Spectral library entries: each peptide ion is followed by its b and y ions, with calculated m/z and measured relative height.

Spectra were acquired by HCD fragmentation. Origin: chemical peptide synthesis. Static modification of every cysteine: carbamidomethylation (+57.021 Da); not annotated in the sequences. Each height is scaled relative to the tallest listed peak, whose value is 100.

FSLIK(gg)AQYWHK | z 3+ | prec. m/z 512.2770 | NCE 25
[
m=147.113 h=6 "y1"
m=235.108 h=26 "b2"
m=284.172 h=6 "y2"
m=348.192 h=5 "b3"
m=416.709 h=4 "y6++"
m=461.276 h=2 "b4"
m=470.251 h=6 "y3"
m=537.778 h=31 "y7++"
m=594.320 h=47 "y8++"
m=633.314 h=12 "y4"
m=650.862 h=86 "y9++"
m=694.378 h=100 "y10++"
m=703.414 h=2 "b5"
m=761.373 h=7 "y5"
m=774.451 h=1 "b6"
m=832.410 h=15 "y6"
m=902.509 h=1 "b7"
m=1074.548 h=7 "y7"
]

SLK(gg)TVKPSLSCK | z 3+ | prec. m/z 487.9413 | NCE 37
[
m=147.113 h=14 "y1"
m=201.123 h=17 "b2"
m=307.143 h=27 "y2"
m=346.176 h=21 "y6++"
m=386.240 h=13 "b6++"
m=394.175 h=31 "y3"
m=410.223 h=12 "y7++"
m=443.261 h=24 "b3"
m=459.758 h=1 "y8++"
m=507.260 h=14 "y4"
m=510.281 h=12 "y9++"
m=544.309 h=3 "b4"
m=594.292 h=32 "y5"
m=631.350 h=16 "y10++"
m=643.377 h=1 "b5"
m=691.344 h=100 "y6"
m=819.439 h=20 "y7"
m=868.525 h=2 "b7"
m=918.508 h=9 "y8"
m=955.557 h=2 "b8"
m=1019.555 h=10 "y9"
]

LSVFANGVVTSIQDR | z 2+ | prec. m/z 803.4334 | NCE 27
[
m=175.119 h=8 "y1"
m=201.123 h=10 "b2"
m=290.146 h=6 "y2"
m=300.192 h=16 "b3"
m=418.204 h=16 "y3"
m=447.260 h=8 "b4"
m=518.297 h=6 "b5"
m=531.289 h=10 "y4"
m=580.307 h=2 "y11++"
m=618.321 h=24 "y5"
m=632.340 h=4 "b6"
m=653.841 h=9 "y12++"
m=689.362 h=5 "b7"
m=703.375 h=5 "y13++"
m=719.368 h=58 "y6"
m=788.430 h=5 "b8"
m=818.437 h=100 "y7"
m=887.499 h=2 "b9"
m=917.505 h=21 "y8"
m=974.527 h=53 "y9"
m=1088.569 h=66 "y10"
m=1159.607 h=48 "y11"
m=1306.675 h=26 "y12"
m=1405.743 h=2 "y13"
]

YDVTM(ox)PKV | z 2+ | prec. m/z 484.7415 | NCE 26
[
m=118.086 h=2 "y1"
m=246.181 h=2 "y2"
m=279.098 h=75 "b2"
m=343.234 h=31 "y3"
m=345.696 h=4 "y6++"
m=378.166 h=7 "b3"
m=426.202 h=1 "b7++"
m=479.214 h=3 "b4"
m=490.269 h=12 "y4"
m=591.317 h=62 "y5"
m=626.249 h=3 "b5"
m=690.385 h=100 "y6"
m=805.412 h=78 "y7"
]

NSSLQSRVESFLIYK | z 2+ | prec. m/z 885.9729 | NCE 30
[
m=147.113 h=31 "y1"
m=202.082 h=6 "b2"
m=289.114 h=3 "b3"
m=310.176 h=100 "y2"
m=423.260 h=25 "y3"
m=501.254 h=2 "b9++"
m=536.344 h=9 "y4"
m=544.770 h=10 "b10++"
m=618.304 h=17 "b11++"
m=674.846 h=18 "b12++"
m=683.413 h=1 "y5"
m=731.388 h=5 "b13++"
m=741.919 h=1 "y12++"
m=770.445 h=7 "y6"
m=773.390 h=3 "b7"
m=785.435 h=3 "y13++"
m=872.458 h=3 "b8"
m=899.487 h=2 "y7"
m=998.556 h=1 "y8"
m=1001.501 h=12 "b9"
m=1088.533 h=8 "b10"
m=1235.601 h=27 "b11"
m=1241.689 h=1 "y10"
m=1348.686 h=50 "b12"
m=1369.747 h=1 "y11"
m=1461.770 h=55 "b13"
m=1624.833 h=9 "b14"
]

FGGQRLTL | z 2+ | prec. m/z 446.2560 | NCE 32
[
m=132.102 h=10 "y1"
m=205.097 h=13 "b2"
m=233.150 h=6 "y2"
m=262.119 h=2 "b3"
m=273.643 h=2 "b5++"
m=502.335 h=5 "y4"
m=546.278 h=11 "b5"
m=630.393 h=4 "y5"
m=659.362 h=5 "b6"
m=687.415 h=36 "y6"
m=744.436 h=100 "y7"
m=760.410 h=5 "b7"
]

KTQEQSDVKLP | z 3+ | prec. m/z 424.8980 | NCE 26
[
m=116.071 h=100 "y1"
m=228.663 h=5 "y4++"
m=229.155 h=20 "y2"
m=230.150 h=11 "b2"
m=244.129 h=8 "b4++"
m=286.176 h=3 "y5++"
m=308.158 h=10 "b5++"
m=329.692 h=5 "y6++"
m=351.674 h=5 "b6++"
m=357.250 h=28 "y3"
m=358.208 h=27 "b3"
m=393.721 h=3 "y7++"
m=456.318 h=20 "y4"
m=487.251 h=42 "b4"
m=571.345 h=22 "y5"
m=579.312 h=19 "b10++"
m=615.310 h=18 "b5"
m=658.377 h=19 "y6"
m=702.342 h=4 "b6"
m=817.369 h=10 "b7"
m=915.478 h=1 "y8"
m=916.437 h=13 "b8"
m=1044.532 h=3 "b9"
]

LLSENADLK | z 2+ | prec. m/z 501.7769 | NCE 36
[
m=147.113 h=17 "y1"
m=227.175 h=19 "b2"
m=260.197 h=44 "y2"
m=314.207 h=2 "b3"
m=375.224 h=20 "y3"
m=446.261 h=12 "y4"
m=560.304 h=20 "y5"
m=689.346 h=10 "y6"
m=743.357 h=2 "b7"
m=776.378 h=100 "y7"
m=889.463 h=20 "y8"
]

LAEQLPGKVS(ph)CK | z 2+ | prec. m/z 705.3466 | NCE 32
[
m=147.113 h=22 "y1"
m=185.128 h=40 "b2"
m=314.171 h=28 "b3"
m=442.230 h=86 "b4"
m=555.314 h=62 "b5"
m=855.379 h=100 "y7"
m=968.464 h=10 "y8"
]

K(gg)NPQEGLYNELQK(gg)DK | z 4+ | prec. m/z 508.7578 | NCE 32
[
m=147.113 h=24 "y1"
m=227.624 h=7 "b3++"
m=262.140 h=28 "y2"
m=291.653 h=3 "b4++"
m=356.175 h=3 "b5++"
m=357.188 h=56 "b2"
m=373.214 h=8 "y5++"
m=441.227 h=3 "b7++"
m=454.241 h=6 "b3"
m=494.757 h=10 "y7++"
m=504.278 h=77 "y3"
m=559.281 h=5 "y13+++"
m=576.288 h=18 "y8++"
m=582.299 h=18 "b4"
m=597.295 h=7 "y14+++"
m=632.336 h=100 "y4"
m=661.341 h=8 "y10++"
m=711.342 h=6 "b5"
m=745.420 h=70 "y5"
m=768.363 h=15 "b6"
m=838.418 h=5 "y13++"
m=874.463 h=36 "y6"
m=881.448 h=10 "b7"
m=895.439 h=4 "y14++"
m=988.506 h=41 "y7"
m=1044.511 h=4 "b8"
m=1151.569 h=18 "y8"
]

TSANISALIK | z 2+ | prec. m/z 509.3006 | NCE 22
[
m=147.113 h=17 "y1"
m=189.087 h=68 "b2"
m=260.124 h=7 "b3"
m=260.197 h=9 "y2"
m=373.281 h=4 "y3"
m=374.167 h=13 "b4"
m=379.742 h=2 "y7++"
m=415.261 h=11 "y8++"
m=444.318 h=8 "y4"
m=458.777 h=13 "y9++"
m=487.251 h=15 "b5"
m=531.350 h=62 "y5"
m=574.283 h=1 "b6"
m=644.434 h=27 "y6"
m=645.320 h=1 "b7"
m=758.477 h=49 "y7"
m=829.514 h=100 "y8"
m=871.488 h=4 "b9"
m=916.546 h=16 "y9"
]

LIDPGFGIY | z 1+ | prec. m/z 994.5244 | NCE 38
[
m=182.081 h=45 "y1"
m=227.175 h=58 "b2"
m=295.165 h=43 "y2"
m=342.202 h=100 "b3"
m=352.187 h=10 "y3"
m=439.255 h=3 "b4"
m=496.277 h=19 "b5"
m=499.255 h=11 "y4"
m=556.277 h=2 "y5"
m=643.345 h=11 "b6"
m=653.329 h=95 "y6"
m=700.366 h=49 "b7"
m=813.451 h=3 "b8"
]

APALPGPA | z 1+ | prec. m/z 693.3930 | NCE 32
[
m=169.097 h=11 "b2"
m=187.108 h=49 "y2"
m=240.134 h=28 "b3"
m=244.129 h=19 "y3"
m=341.182 h=100 "y4"
m=353.218 h=14 "b4"
m=450.271 h=2 "b5"
m=454.266 h=17 "y5"
m=507.293 h=4 "b6"
m=525.303 h=1 "y6"
m=622.356 h=1 "y7"
]